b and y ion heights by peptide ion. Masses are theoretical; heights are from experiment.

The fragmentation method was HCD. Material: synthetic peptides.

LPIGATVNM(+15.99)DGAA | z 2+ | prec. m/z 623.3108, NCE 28
161.0921; 31 "y2"
211.1441; 12 "b2"
218.1135; 6 "y3"
324.2282; 12 "b3"
452.2867; 100 "b5"
553.3344; 8 "b6"
594.2188; 6 "y6"
652.4028; 22 "b7"
766.4457; 23 "b8"
913.4811; 6 "b9"
1028.5081; 9 "b10"
1085.5295; 20 "b11"

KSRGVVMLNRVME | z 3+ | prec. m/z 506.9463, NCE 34
148.0604; 100 "y1"
216.1343; 1 "b2"
264.6663; 9 "b5++"
279.1009; 12 "y2"
314.2005; 27 "b6++"
372.2354; 5 "b3"
379.7207; 17 "b7++"
429.2568; 1 "b4"
436.2628; 7 "b8++"
493.2842; 2 "b9++"
528.3253; 15 "b5"
534.2704; 10 "y4"
571.3348; 29 "b10++"
620.8690; 13 "b11++"
627.3937; 24 "b6"
648.3134; 62 "y5"
686.3892; 15 "b12++"
695.8683; 23 "y12++"
758.4341; 13 "b7"
761.3975; 56 "y6"
892.4379; 28 "y7"
991.5063; 2 "y8"

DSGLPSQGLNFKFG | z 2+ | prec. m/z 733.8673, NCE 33
203.0663; 7 "b2"
223.1077; 19 "y2"
260.0877; 87 "b3"
351.2027; 16 "y3"
373.1718; 24 "b4"
470.2245; 3 "b5"
498.2711; 6 "y4"
547.7851; 61 "y10++"
604.3271; 4 "y11++"
612.3140; 13 "y5"
725.3981; 6 "y6"
782.4196; 13 "y7"
855.4207; 7 "b9"
910.4781; 6 "y8"
997.5101; 15 "y9"
1094.5629; 100 "y10"
1116.5320; 3 "b11"

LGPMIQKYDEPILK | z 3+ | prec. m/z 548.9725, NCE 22
147.1128; 3 "y1"
171.1128; 22 "b2"
235.6705; 1 "y4++"
260.1969; 2 "y2"
268.1656; 2 "b3"
357.7053; 1 "y6++"
373.2809; 1 "y3"
384.7255; 1 "b7++"
399.2061; 4 "b4"
439.2369; 4 "y7++"
466.2571; 2 "b8++"
470.3337; 5 "y4"
503.2844; 6 "y8++"
512.2901; 4 "b5"
523.7706; 4 "b9++"
567.3137; 9 "y9++"
588.2919; 2 "b10++"
599.3763; 5 "y5"
623.8557; 19 "y10++"
636.8183; 1 "b11++"
640.3487; 2 "b6"
689.3760; 13 "y11++"
693.3603; 2 "b12++"
714.4033; 6 "y6"
737.9023; 72 "y12++"
749.9023; 1 "b13++"
766.4131; 100 "y13++"
768.4437; 1 "b7"
877.4666; 4 "y7"
1133.6201; 1 "y9"
1175.5765; 1 "b10"
1246.7042; 1 "y10"

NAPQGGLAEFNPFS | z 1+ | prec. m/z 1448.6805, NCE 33
186.0873; 11 "b2"
253.1183; 13 "y2"
283.1401; 81 "b3"
350.1711; 100 "y3"
411.1987; 21 "b4"
464.2140; 31 "y4"
468.2201; 10 "b5"
525.2416; 26 "b6"
638.3256; 44 "b7"
709.3628; 34 "b8"
811.3621; 5 "y7"
838.4053; 32 "b9"
985.4738; 34 "b10"
1099.5167; 11 "b11"
1263.6005; 28 "y12"

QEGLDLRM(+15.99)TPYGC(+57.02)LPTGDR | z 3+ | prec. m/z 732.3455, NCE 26
175.1190; 8 "y1"
258.1085; 15 "b2"
273.1375; 21 "y5++"
315.1299; 2 "b3"
329.6796; 2 "y6++"
347.1674; 2 "y3"
409.6949; 1 "y7++"
448.2150; 5 "y4"
530.7582; 2 "b9++"
543.2409; 2 "b5"
545.2678; 100 "y5"
568.2637; 23 "y10++"
658.3519; 17 "y6"
689.3270; 5 "b12++"
769.3423; 5 "b13++"
770.3558; 10 "y13++"
818.3825; 14 "y7"
825.8843; 2 "b14++"
826.8978; 33 "y14++"
875.4040; 40 "y8"
884.4113; 29 "y15++"
940.9533; 5 "y16++"
969.4641; 56 "y17++"
1033.9854; 10 "y18++"
1038.4673; 12 "y9"
1060.5092; 7 "b9"
1135.5200; 18 "y10"

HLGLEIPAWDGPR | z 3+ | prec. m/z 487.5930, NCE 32
175.1190; 8 "y1"
251.1503; 36 "b2"
272.1717; 3 "y2"
275.6528; 1 "b5++"
308.1717; 9 "b3"
315.6534; 1 "y5++"
329.1932; 91 "y3"
332.1949; 1 "b6++"
351.1719; 1 "y6++"
380.7213; 1 "b7++"
399.6983; 50 "y7++"
416.2398; 1 "b8++"
421.2558; 23 "b4"
444.2201; 25 "y4"
456.2403; 1 "y8++"
550.2984; 100 "b5"
630.2994; 56 "y5"
663.3824; 47 "b6"
701.3365; 45 "y6"
760.4352; 1 "b7"
798.3893; 60 "y7"
831.4723; 5 "b8"
911.4734; 1 "y8"

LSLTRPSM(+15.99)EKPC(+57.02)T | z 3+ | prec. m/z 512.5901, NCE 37
120.0655; 1 "y1"
201.1234; 24 "b2"
280.0962; 32 "y2"
377.1489; 100 "y3"
391.1646; 3 "y6++"
483.2070; 2 "y8++"
505.2439; 7 "y4"
561.2575; 5 "y9++"
611.7814; 16 "y10++"
634.2865; 2 "y5"
668.3234; 11 "y11++"
711.8394; 27 "y12++"
965.4067; 3 "y8"

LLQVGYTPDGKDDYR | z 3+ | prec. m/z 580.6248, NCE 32
175.1190; 8 "y1"
227.1754; 30 "b2"
338.1823; 95 "y2"
355.2340; 27 "b3"
377.1799; 18 "y6++"
434.6934; 10 "y7++"
453.2092; 10 "y3"
454.3024; 2 "b4"
483.2198; 72 "y8++"
533.7437; 38 "y9++"
568.2361; 13 "y4"
615.2753; 4 "y10++"
643.7860; 41 "y11++"
693.3203; 32 "y12++"
696.3311; 3 "y5"
753.3526; 34 "y6"
757.3495; 11 "y13++"
813.8915; 4 "y14++"
868.3795; 16 "y7"
965.4323; 100 "y8"
1066.4800; 16 "y9"
1229.5433; 4 "y10"
1286.5648; 17 "y11"
1385.6332; 2 "y12"

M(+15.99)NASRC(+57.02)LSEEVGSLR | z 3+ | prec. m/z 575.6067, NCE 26
175.1190; 3 "y1"
216.6319; 1 "y4++"
262.0856; 12 "b2"
266.1661; 4 "y5++"
288.2030; 2 "y2"
288.6316; 1 "b5++"
330.6874; 1 "y6++"
333.1227; 7 "b3"
368.6469; 7 "b6++"
375.2350; 4 "y3"
395.2087; 1 "y7++"
420.1548; 1 "b4"
425.1889; 7 "b7++"
432.2565; 55 "y4"
438.7247; 1 "y8++"
468.7049; 11 "b8++"
531.3250; 30 "y5"
533.2263; 9 "b9++"
575.2820; 100 "y10++"
597.7476; 26 "b10++"
647.2817; 5 "b11++"
653.3326; 3 "y11++"
660.3675; 24 "y6"
675.7925; 1 "b12++"
696.8486; 30 "y12++"
719.3085; 1 "b13++"
732.3672; 35 "y13++"
736.2865; 3 "b6"
789.3887; 25 "y14++"
789.4101; 25 "y7"
849.3705; 7 "b7"
876.4421; 20 "y8"
936.4026; 5 "b8"
989.5262; 1 "y9"
1065.4452; 4 "b9"
1149.5569; 1 "y10"
1194.4878; 5 "b10"

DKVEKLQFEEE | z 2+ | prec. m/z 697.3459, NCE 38
148.0604; 100 "y1"
244.1292; 81 "b2"
343.1976; 66 "b3"
357.2133; 22 "b6++"
472.2402; 27 "b4"
553.2141; 3 "y4"
600.3351; 13 "b5"
681.2726; 3 "y5"
713.4192; 13 "b6"
841.4778; 10 "b7"
922.4517; 9 "y7"
1051.4943; 7 "y8"
1150.5626; 3 "y9"

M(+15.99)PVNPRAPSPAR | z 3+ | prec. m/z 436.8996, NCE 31
172.1080; 2 "y3++"
175.1190; 20 "y1"
245.0954; 3 "b2"
246.1561; 1 "y2"
264.1505; 5 "y5++"
343.2088; 12 "y3"
344.1638; 3 "b3"
377.7196; 2 "y7++"
426.2459; 72 "y8++"
430.2408; 5 "y4"
458.2068; 1 "b4"
483.2674; 54 "y9++"
527.2936; 15 "y5"
532.2713; 1 "b10++"
532.8016; 53 "y10++"
581.3280; 100 "y11++"
598.3307; 11 "y6"

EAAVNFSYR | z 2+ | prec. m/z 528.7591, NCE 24
175.1190; 3 "y1"
201.0870; 14 "b2"
272.1241; 15 "b3"
286.6450; 1 "y4++"
338.1823; 6 "y2"
343.6665; 3 "y5++"
371.1925; 4 "b4"
393.2007; 7 "y6++"
425.2143; 25 "y3"
428.7192; 3 "y7++"
464.2378; 1 "y8++"
485.2354; 1 "b5"
572.2827; 35 "y4"
632.3038; 1 "b6"
686.3256; 100 "y5"
785.3940; 22 "y6"
856.4312; 23 "y7"
927.4683; 1 "y8"

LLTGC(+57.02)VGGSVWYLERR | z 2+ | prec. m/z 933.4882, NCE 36
175.1190; 100 "y1"
227.1754; 67 "b2"
331.2201; 46 "y2"
545.2752; 9 "b5"
611.8200; 13 "y10++"
741.3695; 9 "y12++"
769.8802; 23 "y13++"
820.4041; 60 "y14++"
876.9462; 32 "y15++"
1222.6327; 27 "y10"